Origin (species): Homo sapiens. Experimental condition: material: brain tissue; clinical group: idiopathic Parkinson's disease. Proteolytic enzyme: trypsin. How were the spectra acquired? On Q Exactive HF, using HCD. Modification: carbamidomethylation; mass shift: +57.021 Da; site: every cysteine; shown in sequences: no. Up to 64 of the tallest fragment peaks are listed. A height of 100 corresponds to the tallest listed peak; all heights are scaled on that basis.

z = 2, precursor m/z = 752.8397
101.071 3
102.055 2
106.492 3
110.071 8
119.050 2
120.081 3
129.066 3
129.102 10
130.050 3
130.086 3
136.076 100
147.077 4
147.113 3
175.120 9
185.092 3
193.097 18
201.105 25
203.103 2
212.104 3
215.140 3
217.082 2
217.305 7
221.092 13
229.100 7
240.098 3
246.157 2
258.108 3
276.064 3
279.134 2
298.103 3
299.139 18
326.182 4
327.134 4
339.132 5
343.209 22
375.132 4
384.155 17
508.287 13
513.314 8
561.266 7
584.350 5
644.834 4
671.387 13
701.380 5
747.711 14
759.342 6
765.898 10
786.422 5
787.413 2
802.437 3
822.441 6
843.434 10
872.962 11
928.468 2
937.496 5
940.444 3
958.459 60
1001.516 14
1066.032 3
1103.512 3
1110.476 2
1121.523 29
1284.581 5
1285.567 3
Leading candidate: GYYYN[Deamidated]GDSAGLPAR, 0.99
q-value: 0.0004 | Organism: Homo sapiens | Neutral mass: 1503.665 Da | Residues whose order the peaks leave open: G1-Y2, G6-D7, G10-L11
Annotation: 101.071 int. AG-CO, 129.066 int. AG, 136.076 immonium Y, 175.120 y1, 193.097 a2, 221.092 b2, 246.157 y2, 299.139 int. YY-CO, 326.182 y3-NH3, 327.134 int. YY, 343.209 y3, 384.155 b3, 513.314 y5, 561.266 y11++, 584.350 y6, 671.387 y7, 843.434 y9, 940.444 y10-H2O, 958.459 y10, 1103.512 y11-H2O, 1121.523 y11, 1284.581 y12